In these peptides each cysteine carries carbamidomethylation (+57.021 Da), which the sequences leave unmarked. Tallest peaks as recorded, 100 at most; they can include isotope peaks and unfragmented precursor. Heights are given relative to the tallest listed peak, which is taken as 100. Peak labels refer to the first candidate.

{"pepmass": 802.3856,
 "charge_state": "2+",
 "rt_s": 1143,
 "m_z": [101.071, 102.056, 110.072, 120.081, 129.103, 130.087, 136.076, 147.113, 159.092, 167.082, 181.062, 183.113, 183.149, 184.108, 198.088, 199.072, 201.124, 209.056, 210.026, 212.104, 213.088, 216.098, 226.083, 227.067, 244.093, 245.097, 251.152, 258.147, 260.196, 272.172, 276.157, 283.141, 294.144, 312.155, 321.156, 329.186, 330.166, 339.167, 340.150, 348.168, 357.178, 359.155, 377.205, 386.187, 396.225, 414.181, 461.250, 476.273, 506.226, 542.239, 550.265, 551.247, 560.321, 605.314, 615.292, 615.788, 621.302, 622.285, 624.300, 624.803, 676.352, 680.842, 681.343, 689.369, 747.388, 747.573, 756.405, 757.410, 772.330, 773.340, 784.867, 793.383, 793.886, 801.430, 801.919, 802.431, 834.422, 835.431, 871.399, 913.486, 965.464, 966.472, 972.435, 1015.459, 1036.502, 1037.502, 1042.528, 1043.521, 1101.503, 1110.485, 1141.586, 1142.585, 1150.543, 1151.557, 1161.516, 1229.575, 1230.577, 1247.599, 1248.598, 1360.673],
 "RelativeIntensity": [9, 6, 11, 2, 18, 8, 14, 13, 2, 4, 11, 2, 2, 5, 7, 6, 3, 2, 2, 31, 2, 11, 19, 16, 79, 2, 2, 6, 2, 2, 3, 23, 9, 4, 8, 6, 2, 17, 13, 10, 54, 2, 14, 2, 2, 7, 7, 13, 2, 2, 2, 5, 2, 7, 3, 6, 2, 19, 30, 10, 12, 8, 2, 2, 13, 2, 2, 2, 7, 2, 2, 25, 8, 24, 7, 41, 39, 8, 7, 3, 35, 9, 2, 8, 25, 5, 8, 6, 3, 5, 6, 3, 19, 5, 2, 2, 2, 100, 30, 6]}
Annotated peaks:
147.113  y1
276.157  y2
377.205  y3
476.273  y4
605.314  y5
676.352  y6
747.388  y7
834.422  y8
965.464  y9
1036.502  y10
1150.543  y11
1247.599  y12
624.300  y12++
1360.673  y13
680.842  y13++
244.093  b2
357.178  b3
129.103  y1-H2O
130.087  y1-NH3
258.147  y2-H2O
1229.575  y12-H2O
615.292  y12-H2O++
615.788  y12-NH3++
226.083  b2-H2O
227.067  b2-NH3
339.167  b3-H2O
340.150  b3-NH3
550.265  b5-H2O
551.247  b5-NH3
621.302  b6-H2O
622.285  b6-NH3
1110.485  b11-H2O
101.071  a1
216.098  a2
329.186  a3
793.383  parent-H2O++
183.113  internal VT-H2O
184.108  internal PN-CO
201.124  internal VT
212.104  internal PN
283.141  internal PNA
312.155  internal EVT-H2O
330.166  internal EVT
359.155  internal SAAE
396.225  internal LPNA
414.181  internal PNAM
102.056  E immonium
245.097  b2 isotope
624.803  y12++ isotope
681.343  y13++ isotope
793.886  parent-H2O++ isotope
835.431  y8 isotope
966.472  y9 isotope
1037.502  y10 isotope
1230.577  y12-H2O isotope
1248.598  y12 isotope
Sequence: QDLPNAMSAAEVTEK
Confidence: 99%
Precursor mass error: +0.4 ppm | Explained intensity: 76% | Cleavages seen: 13 of 14 | Species: Plasmodium falciparum | Order not fixed by the main ion series: Q1-D2

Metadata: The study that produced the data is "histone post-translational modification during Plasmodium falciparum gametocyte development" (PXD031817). Sample source (organism): Plasmodium falciparum 3D7. Conditions of this sample: strain: 3D7; material: gametocytes; extract: acid-extracted histones, in-gel digest. Proteins were subjected to digestion with trypsin. Analysis was carried out on Q Exactive Plus.